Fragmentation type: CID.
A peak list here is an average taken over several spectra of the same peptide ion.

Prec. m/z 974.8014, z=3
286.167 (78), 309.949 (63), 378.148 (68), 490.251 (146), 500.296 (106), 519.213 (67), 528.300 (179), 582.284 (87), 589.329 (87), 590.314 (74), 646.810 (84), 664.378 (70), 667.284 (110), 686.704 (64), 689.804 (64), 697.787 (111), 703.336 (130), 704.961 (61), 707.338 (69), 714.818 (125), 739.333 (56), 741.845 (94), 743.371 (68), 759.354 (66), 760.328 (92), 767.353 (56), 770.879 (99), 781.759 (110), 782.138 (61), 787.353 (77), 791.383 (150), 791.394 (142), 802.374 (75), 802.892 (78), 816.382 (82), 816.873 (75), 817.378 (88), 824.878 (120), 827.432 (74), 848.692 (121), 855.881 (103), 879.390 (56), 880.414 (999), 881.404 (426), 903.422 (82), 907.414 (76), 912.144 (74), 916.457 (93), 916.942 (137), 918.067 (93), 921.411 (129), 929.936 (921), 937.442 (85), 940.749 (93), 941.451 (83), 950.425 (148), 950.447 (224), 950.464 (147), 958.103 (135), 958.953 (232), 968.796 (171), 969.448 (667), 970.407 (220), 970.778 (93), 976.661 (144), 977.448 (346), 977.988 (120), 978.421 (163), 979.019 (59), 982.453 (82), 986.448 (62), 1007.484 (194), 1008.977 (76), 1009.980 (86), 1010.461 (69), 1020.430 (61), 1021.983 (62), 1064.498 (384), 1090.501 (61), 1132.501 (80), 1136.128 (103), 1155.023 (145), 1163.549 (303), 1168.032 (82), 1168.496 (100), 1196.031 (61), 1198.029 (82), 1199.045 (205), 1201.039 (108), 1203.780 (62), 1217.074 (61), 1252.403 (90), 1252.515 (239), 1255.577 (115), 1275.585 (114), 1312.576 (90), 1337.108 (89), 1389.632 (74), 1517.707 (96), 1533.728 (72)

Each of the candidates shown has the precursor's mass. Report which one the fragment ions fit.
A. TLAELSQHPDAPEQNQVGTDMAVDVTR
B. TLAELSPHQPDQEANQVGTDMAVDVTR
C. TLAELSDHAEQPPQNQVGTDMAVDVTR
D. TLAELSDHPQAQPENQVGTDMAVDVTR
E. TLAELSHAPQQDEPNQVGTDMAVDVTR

Answer: A
How many b and y ions does each candidate match? 24 for A, 18 for B, 22 for C, 18 for D and 18 for E.

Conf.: 99%
Matched peaks: {"b16(2+)": 880.414, "b17(2+)": 929.936, "y10": 1064.498, "b11": 1163.549, "y9": 1007.484, "b5": 528.300, "p-H2O(3+)": 968.796, "y4": 490.251, "y7": 791.394, "y13(2+)": 703.336, "b17-NH3(2+)": 921.411, "b14": 1517.707, "b15(2+)+2i": 817.378, "b11(2+)": 582.284, "y5": 589.329, "b15(2+)": 816.382, "y25(3+)": 903.422, "y22(2+)": 1198.029, "b3": 286.167, "y17-NH3(2+)": 907.414, "b19(2+)": 1008.977, "b15(2+)+i": 816.873, "b13": 1389.632, "y14": 1533.728, "b7": 743.371, "b14(2+)": 759.354, "y19(2+)": 1021.983, "y20(2+)": 1090.501, "b23(2+)": 1217.074, "y14(2+)": 767.353}